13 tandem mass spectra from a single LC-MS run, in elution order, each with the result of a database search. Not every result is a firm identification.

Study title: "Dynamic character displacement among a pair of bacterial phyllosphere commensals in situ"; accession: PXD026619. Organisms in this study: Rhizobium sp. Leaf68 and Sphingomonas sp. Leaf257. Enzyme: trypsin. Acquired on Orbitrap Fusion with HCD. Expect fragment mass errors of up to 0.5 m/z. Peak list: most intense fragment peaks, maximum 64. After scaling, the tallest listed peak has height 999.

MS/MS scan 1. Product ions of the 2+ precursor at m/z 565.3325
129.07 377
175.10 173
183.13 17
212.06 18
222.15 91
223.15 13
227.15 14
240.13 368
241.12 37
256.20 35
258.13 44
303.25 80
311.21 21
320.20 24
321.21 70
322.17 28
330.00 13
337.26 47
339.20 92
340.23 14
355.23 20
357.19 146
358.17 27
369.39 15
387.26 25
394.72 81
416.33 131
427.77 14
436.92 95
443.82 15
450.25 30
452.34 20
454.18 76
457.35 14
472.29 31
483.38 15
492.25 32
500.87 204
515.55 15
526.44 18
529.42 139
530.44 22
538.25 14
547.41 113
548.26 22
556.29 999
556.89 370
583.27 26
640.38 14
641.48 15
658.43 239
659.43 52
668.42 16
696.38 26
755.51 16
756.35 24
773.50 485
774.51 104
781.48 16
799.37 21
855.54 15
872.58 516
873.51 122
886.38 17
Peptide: EKVDEIIKR (99%)
Mods: none; Cleavages seen: 8 of 8; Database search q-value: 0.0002; Observed mass: 1128.650 Da; Order not shown by the fragments: none
Labelled peaks: y1 = 175.10, b2-H2O = 240.13, b2 = 258.13, y2 = 303.25, b3-H2O = 339.20, b3 = 357.19, b3 13C = 358.17, y6(2+) = 387.26, y3 = 416.33, y7(2+) = 436.92, b4-H2O = 454.18, b4 = 472.29, y8(2+) = 500.87, y4 = 529.42, y4 13C = 530.44, precursor-H2O(2+) = 556.29, b5-H2O = 583.27, y5 = 658.43, y5 13C = 659.43, b6-H2O = 696.38, y6 = 773.50, y6 13C = 774.51, y7 = 872.58, y7 13C = 873.51

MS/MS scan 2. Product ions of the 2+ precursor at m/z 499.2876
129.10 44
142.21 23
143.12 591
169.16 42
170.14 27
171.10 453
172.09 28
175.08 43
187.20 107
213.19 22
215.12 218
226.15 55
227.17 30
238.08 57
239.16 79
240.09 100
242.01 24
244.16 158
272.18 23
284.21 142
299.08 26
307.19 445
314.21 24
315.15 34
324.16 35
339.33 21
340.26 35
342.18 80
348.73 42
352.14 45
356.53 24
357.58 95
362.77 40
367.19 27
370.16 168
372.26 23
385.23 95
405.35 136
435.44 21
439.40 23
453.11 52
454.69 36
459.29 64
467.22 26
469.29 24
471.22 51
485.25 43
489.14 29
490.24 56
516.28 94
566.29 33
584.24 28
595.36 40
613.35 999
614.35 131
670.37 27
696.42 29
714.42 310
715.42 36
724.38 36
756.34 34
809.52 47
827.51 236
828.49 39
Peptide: AVLTPGSGAPK (99%)
Mods: none; Cleavages seen: 8 of 10; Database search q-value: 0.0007; Observed mass: 996.561 Da; Order not shown by the fragments: A1-V2, P10-K11
Labelled peaks: y1-H2O = 129.10, a2 = 143.12, b2 = 171.10, y2-H2O = 226.15, y2 = 244.16, b3 = 284.21, y7(2+) = 307.19, y3 = 315.15, y8(2+) = 357.58, b4-H2O = 367.19, y4 = 372.26, b4 = 385.23, y9-H2O(2+) = 405.35, y5 = 459.29, y6 = 516.28, y7-H2O = 595.36, y7 = 613.35, y7 13C = 614.35, y8-H2O = 696.42, y8 = 714.42, y8 13C = 715.42, y9-H2O = 809.52, y9 = 827.51, y9 13C = 828.49

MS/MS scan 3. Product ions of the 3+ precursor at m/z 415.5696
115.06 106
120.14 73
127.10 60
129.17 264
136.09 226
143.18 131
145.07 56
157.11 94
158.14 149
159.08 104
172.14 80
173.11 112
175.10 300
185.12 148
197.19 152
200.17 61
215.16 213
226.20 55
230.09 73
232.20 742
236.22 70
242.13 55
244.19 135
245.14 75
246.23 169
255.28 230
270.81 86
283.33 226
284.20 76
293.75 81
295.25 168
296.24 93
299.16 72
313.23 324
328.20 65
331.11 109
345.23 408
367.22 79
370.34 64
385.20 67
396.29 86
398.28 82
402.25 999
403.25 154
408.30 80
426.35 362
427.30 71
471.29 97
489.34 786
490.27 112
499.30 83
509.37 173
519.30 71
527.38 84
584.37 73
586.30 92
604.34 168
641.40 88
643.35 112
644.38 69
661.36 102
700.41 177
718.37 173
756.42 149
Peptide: KALLTGGDSGIGR (99%)
Mods: none; Cleavages seen: 11 of 12; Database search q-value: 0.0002; Observed mass: 1243.687 Da; Order not shown by the fragments: K1-A2
Labelled peaks: y1-H2O or b3(2+) = 157.11, y1-NH3 = 158.14, a2 = 172.14, y3(2+) = 173.11, y1 = 175.10, b2 = 200.17, y2-NH3 = 215.16, y2 = 232.20, b3-H2O = 295.25, b3 = 313.23, y3-NH3 = 328.20, y7(2+) = 331.11, y3 = 345.23, y4-NH3 = 385.20, a4 = 398.28, y4 = 402.25, y4 13C = 403.25, b4-H2O = 408.30, b4 = 426.35, b4 13C = 427.30, y5-H2O = 471.29, y5 = 489.34, y5 13C = 490.27, b5-H2O = 509.37, b5 = 527.38, b6 = 584.37, y6 = 604.34, b7 = 641.40, y7 = 661.36, y8 = 718.37, b8 = 756.42

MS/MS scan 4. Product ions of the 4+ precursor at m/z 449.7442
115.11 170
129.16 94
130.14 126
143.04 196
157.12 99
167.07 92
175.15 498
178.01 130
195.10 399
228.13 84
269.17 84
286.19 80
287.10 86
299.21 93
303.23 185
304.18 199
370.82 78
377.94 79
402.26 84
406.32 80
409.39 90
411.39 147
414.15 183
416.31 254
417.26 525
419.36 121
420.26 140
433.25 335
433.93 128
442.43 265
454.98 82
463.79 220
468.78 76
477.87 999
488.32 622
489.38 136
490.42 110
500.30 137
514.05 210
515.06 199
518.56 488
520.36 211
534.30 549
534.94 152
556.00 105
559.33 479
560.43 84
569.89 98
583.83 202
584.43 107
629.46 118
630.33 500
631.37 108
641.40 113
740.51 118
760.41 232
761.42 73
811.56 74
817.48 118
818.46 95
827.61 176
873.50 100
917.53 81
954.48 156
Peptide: GHPAHPQTGALVAAAIER (99%)
Mods: none; Cleavages seen: 12 of 17; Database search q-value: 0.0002; Observed mass: 1794.948 Da; Order not shown by the fragments: G1-H2, P3-H5, Q7-G9
Labelled peaks: y1-H2O = 157.12, a2 = 167.07, y1 = 175.15, b2 = 195.10, y2-H2O = 286.19, b6(2+) = 299.21, y2 = 304.18, y3 = 417.26, b9-H2O(2+) = 433.25, b9(2+) = 442.43, b10-H2O(2+) = 468.78, b10(2+) = 477.87, y4 = 488.32, y4 13C = 489.38, b5 = 500.30, b11(2+) = 534.30, y5 = 559.33, y5 13C = 560.43, b12(2+) = 583.83, y6 = 630.33, y6 13C = 631.37, b17(2+) = 811.56, b10 = 954.48

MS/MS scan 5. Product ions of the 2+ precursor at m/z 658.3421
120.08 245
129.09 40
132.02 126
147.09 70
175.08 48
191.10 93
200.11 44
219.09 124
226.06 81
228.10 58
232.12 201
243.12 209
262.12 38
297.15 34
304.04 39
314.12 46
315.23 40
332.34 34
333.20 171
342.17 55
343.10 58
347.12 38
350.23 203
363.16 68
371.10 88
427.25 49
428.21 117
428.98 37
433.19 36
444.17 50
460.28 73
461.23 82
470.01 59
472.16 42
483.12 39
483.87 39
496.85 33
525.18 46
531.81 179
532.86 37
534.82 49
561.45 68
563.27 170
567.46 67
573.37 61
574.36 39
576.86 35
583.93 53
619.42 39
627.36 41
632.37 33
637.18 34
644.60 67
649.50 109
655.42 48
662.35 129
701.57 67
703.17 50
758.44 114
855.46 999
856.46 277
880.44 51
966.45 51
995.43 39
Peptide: FANQPGGAILDGR (99%)
Mods: none; Cleavages seen: 10 of 12; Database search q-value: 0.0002; Observed mass: 1314.670 Da; Order not shown by the fragments: F1-A2, G7-A8
Labelled peaks: y1 = 175.08, a2 = 191.10, b2 = 219.09, y2 = 232.12, b3 = 333.20, y3 = 347.12, y9(2+) = 428.21, a4 = 433.19, b4-NH3 = 444.17, y4 = 460.28, b4 = 461.23, y5 = 573.37, y6-NH3 = 627.36, precursor-H2O(2+) = 649.50, y7 = 701.57, y8 = 758.44, y9 = 855.46, b9 = 856.46, y10-NH3 = 966.45

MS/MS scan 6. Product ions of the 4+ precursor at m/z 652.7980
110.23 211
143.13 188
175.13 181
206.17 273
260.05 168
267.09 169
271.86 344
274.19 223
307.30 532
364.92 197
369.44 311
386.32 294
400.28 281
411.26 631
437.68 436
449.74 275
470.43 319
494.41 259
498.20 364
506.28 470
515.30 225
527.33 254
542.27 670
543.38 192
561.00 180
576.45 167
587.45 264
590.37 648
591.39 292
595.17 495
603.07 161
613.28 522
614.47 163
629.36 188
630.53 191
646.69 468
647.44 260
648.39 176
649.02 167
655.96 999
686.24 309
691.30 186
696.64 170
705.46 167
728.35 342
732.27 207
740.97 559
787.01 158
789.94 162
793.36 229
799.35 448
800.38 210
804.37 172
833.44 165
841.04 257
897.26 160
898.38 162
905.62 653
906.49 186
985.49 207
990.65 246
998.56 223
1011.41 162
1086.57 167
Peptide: AC(+57.02)HEMGIETVAVHSTADADAMHVR (99%)
Mods: carbamidomethylation on C2; Cleavages seen: 18 of 23; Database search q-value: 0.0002; Observed mass: 2607.163 Da; Order not shown by the fragments: A1-C2, H3-E4, I7-E8, A16-A18
Labelled peaks: y1 = 175.13, y3(2+) = 206.17, y4(2+) = 271.86, y2 = 274.19, y5(2+) = 307.30, y6(2+) = 364.92, b7(2+) or y7(2+) = 400.28, y3 = 411.26, y12(3+) = 437.68, y14(3+) = 494.41, b4 = 498.20, b9(2+) = 515.30, y4 = 542.27, y4 13C = 543.38, y11(2+) = 587.45, y5 = 613.28, y5 13C = 614.47, b5 = 629.36, y12(2+) = 655.96, b6 = 686.24, y13(2+) = 705.46, y6 = 728.35, y14(2+) = 740.97, y22(3+) = 793.36, y7 or b7 = 799.35, y16(2+) = 841.04, y17(2+) or b17(2+) = 905.62, y9 = 985.49, y19(2+) = 990.65, b19(2+) = 998.56, b9-H2O = 1011.41, y10 = 1086.57

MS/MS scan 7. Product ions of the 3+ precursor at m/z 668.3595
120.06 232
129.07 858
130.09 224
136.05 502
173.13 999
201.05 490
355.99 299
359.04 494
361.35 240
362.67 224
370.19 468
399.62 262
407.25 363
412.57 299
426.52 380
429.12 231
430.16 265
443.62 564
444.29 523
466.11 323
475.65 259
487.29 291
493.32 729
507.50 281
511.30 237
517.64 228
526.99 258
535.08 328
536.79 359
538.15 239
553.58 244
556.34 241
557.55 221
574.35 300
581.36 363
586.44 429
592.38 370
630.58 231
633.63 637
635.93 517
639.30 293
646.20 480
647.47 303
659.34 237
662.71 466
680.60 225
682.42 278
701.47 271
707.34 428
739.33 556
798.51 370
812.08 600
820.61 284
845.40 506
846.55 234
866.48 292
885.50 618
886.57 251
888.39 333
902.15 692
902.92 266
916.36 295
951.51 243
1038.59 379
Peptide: SLASKDHIISMIDGKPYK (50%) or SLASKDHILSMIDGKPYK (50%)
Observed mass: 2002.057 Da
Labelled peaks (first sequence): y1-H2O = 129.07, immonium Y = 136.05, a2 = 173.13, b2 = 201.05, b4 = 359.04, b7(2+) = 370.19, y3 = 407.25, b5 = 487.29, b10(2+) = 526.99, y4 = 535.08, y5-H2O = 574.35, y5 or b11(2+) = 592.38, precursor-H2O(3+) = 662.71, y12(2+) = 701.47, y6 = 707.34, b7 = 739.33, y7 = 820.61, y15(2+) = 866.48, y16(2+) = 902.15, y8 = 951.51, y9 = 1038.59

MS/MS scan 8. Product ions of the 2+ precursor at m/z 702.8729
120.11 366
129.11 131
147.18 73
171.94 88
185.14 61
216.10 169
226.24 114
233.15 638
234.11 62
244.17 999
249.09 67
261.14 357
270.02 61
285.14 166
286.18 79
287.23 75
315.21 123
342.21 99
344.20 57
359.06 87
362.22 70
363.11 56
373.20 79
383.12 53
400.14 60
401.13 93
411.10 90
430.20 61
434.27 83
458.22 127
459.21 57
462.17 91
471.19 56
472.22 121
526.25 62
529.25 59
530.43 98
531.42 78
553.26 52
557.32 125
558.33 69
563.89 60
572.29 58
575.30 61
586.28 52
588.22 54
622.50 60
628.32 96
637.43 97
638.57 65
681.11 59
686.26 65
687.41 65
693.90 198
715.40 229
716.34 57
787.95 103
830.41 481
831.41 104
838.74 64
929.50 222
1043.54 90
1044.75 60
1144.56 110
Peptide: IFTNVDSAVVDPK (99%)
Mods: none; Cleavages seen: 9 of 12; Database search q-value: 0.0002; Observed mass: 1403.731 Da; Order not shown by the fragments: I1-F2, A8-V10
Labelled peaks: immonium F = 120.11, y1-H2O = 129.11, y1 = 147.18, y2-H2O = 226.24, a2 = 233.15, y2 = 244.17, b2 = 261.14, y3-NH3 = 342.21, b3-H2O = 344.20, y3 = 359.06, b3 = 362.22, y4 or b4-H2O = 458.22, y5 or b5-H2O = 557.32, b5 = 575.30, y6 = 628.32, y12-H2O(2+) = 637.43, precursor-H2O(2+) = 693.90, y7 = 715.40, y7 13C = 716.34, y8 = 830.41, y9 = 929.50, y10 = 1043.54, y11 = 1144.56

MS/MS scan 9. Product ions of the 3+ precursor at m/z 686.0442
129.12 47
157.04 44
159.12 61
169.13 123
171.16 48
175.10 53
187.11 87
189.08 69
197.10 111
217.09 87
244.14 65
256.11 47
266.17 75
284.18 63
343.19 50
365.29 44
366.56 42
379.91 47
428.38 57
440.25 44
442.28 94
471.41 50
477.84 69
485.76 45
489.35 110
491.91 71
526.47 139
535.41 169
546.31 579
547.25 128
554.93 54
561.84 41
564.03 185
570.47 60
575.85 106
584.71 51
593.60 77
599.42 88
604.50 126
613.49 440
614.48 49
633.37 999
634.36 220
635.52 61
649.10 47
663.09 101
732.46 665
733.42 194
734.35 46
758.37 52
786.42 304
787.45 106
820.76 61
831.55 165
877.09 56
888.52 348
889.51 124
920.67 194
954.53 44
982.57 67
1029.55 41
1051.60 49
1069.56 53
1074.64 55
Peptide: SESLNRVPVSVGVVSGSNLR (99%)
Mods: none; Cleavages seen: 13 of 19; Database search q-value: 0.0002; Observed mass: 2055.111 Da; Order not shown by the fragments: S1-E2, L4-V7, S17-L19
Labelled peaks: y1 = 175.10, a2 = 189.08, b2 = 217.09, b8(2+) = 442.28, y4 = 489.35, b9(2+) = 491.91, b10-H2O(2+) = 526.47, b10(2+) = 535.41, y5 = 546.31, y5 13C = 547.25, b11-H2O(2+) = 575.85, b12-H2O(2+) = 604.50, b12(2+) = 613.49, y6 = 633.37, y6 13C = 634.36, b13(2+) = 663.09, y7 = 732.46, y7 13C = 733.42, b7 = 786.42, b7 13C = 787.45, y8 = 831.55, y17(2+) = 877.09, y9 = 888.52, y9 13C = 889.51, y18(2+) = 920.67, a9 = 954.53, b9 = 982.57, b10-H2O = 1051.60, b10 = 1069.56, y11 = 1074.64

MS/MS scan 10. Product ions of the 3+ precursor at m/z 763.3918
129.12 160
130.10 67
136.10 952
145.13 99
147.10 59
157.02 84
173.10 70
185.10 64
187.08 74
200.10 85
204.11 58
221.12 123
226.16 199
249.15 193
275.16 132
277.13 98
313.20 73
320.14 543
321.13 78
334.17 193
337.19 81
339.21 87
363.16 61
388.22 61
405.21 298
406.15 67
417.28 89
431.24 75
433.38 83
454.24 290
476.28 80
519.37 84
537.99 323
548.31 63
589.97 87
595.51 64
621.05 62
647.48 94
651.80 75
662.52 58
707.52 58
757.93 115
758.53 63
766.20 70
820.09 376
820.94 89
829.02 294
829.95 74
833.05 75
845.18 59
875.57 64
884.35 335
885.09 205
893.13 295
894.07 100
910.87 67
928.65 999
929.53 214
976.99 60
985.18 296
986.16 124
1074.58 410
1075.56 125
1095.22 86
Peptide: VGYLAQEPQLDPSKDVMGNVK (99%)
Mods: none; Cleavages seen: 12 of 20; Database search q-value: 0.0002; Observed mass: 2287.154 Da; Order not shown by the fragments: E7-Q9, P12-V16, G18-V20
Labelled peaks: a2 or y1-H2O = 129.12, immonium Y = 136.10, y1 = 147.10, b2 = 157.02, b3 = 320.14, a4 = 405.21, y4 = 417.28, b4 = 433.38, a5 = 476.28, y10(2+) = 537.99, y5 = 548.31, y11(2+) = 595.51, y6 or b12-H2O(2+) = 647.48, y12(2+) = 651.80, y15-H2O(2+) = 820.09, y15(2+) = 829.02, y16(2+) = 893.13, y17(2+) = 928.65, y18(2+) = 985.18, y10 = 1074.58, y10 13C = 1075.56, y20(2+) = 1095.22

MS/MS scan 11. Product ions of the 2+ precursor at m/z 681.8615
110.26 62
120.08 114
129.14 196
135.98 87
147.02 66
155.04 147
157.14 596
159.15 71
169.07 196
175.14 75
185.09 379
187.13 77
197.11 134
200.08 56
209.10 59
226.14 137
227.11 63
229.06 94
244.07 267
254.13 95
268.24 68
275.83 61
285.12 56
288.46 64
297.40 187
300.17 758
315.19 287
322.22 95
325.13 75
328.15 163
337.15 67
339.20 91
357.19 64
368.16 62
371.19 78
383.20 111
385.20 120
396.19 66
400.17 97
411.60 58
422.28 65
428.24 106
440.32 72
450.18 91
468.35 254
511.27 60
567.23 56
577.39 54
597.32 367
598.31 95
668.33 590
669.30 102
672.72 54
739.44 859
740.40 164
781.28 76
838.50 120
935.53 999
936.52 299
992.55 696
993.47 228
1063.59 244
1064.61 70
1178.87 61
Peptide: ALDAGPVAAFQFR (99%)
Mods: none; Cleavages seen: 11 of 12; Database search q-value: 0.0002; Observed mass: 1361.708 Da; Order not shown by the fragments: A1-L2
Labelled peaks: immonium F = 120.08, a2 or y1-H2O = 157.14, y1 = 175.14, b2 = 185.09, b3 = 300.17, y2 = 322.22, b4 = 371.19, a5 = 400.17, b5 = 428.24, y3 = 450.18, y8(2+) = 468.35, y4 = 597.32, y4 13C = 598.31, y5 = 668.33, y5 13C = 669.30, y6 = 739.44, y6 13C = 740.40, y7 = 838.50, y8 = 935.53, y8 13C = 936.52, y9 = 992.55, y9 13C = 993.47, y10 = 1063.59, y10 13C = 1064.61

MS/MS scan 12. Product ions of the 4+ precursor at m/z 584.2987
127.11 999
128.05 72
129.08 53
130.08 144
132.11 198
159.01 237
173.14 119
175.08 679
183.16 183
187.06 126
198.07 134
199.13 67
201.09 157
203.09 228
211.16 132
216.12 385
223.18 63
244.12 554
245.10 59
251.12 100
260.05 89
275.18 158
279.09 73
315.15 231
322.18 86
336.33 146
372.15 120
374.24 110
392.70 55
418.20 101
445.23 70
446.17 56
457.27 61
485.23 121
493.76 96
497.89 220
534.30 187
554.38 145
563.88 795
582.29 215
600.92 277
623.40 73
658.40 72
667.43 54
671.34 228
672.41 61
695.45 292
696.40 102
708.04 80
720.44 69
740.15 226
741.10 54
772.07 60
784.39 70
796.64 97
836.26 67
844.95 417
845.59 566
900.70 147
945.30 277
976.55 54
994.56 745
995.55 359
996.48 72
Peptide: AMGWAEPIYAHIPLIHGSDGAK (99%)
Mods: none; Cleavages seen: 13 of 21; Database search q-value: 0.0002; Observed mass: 2333.166 Da; Order not shown by the fragments: A1-M2, A5-E6, A10-H11, P13-L14, G17-D19, G20-K22
Labelled peaks: y1-NH3 = 130.08, immonium W = 159.01, a2 = 175.08, b2 = 203.09, b3 = 260.05, y3 = 275.18, y7(2+) = 336.33, y4-H2O or b7(2+) = 372.15, y8(2+) = 392.70, a4 = 418.20, y14(3+) = 493.76, y10(2+) = 497.89, y6 = 534.30, y11(2+) = 554.38, y16(3+) = 563.88, y13(2+) = 658.40, y7 = 671.34, y7 13C = 672.41, y14(2+) = 740.15, y8 = 784.39, y15(2+) = 796.64, y16(2+) = 844.95, y18(2+) = 945.30, y10-H2O = 976.55, y10 = 994.56, y10 13C = 995.55

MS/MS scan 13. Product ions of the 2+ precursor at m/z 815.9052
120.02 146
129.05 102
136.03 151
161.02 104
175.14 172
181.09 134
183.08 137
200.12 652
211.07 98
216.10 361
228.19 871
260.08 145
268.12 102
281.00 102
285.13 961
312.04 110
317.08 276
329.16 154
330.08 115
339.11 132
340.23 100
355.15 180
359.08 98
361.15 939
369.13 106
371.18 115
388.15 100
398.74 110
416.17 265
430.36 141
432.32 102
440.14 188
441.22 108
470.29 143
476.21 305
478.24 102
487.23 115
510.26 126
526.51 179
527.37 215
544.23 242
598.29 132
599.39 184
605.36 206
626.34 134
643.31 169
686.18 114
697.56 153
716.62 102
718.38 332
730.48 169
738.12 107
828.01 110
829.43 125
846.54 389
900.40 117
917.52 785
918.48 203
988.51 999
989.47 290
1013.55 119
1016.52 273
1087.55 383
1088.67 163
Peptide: NLGMQVAAQLEDWR (99%)
Mods: none; Cleavages seen: 12 of 13; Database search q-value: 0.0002; Observed mass: 1629.796 Da; Order not shown by the fragments: N1-L2
Labelled peaks: y1 = 175.14, a2 = 200.12, b2-NH3 = 211.07, b2 = 228.19, b3-NH3 = 268.12, b3 = 285.13, y2 = 361.15, a4 = 388.15, b4 = 416.17, y3 = 476.21, b5 = 544.23, y4 = 605.36, b6-NH3 = 626.34, b6 = 643.31, y5 = 718.38, y6-NH3 = 829.43, y6 = 846.54, y7-NH3 = 900.40, y7 = 917.52, y7 13C = 918.48, y8 = 988.51, y8 13C = 989.47, y9 = 1087.55, y9 13C = 1088.67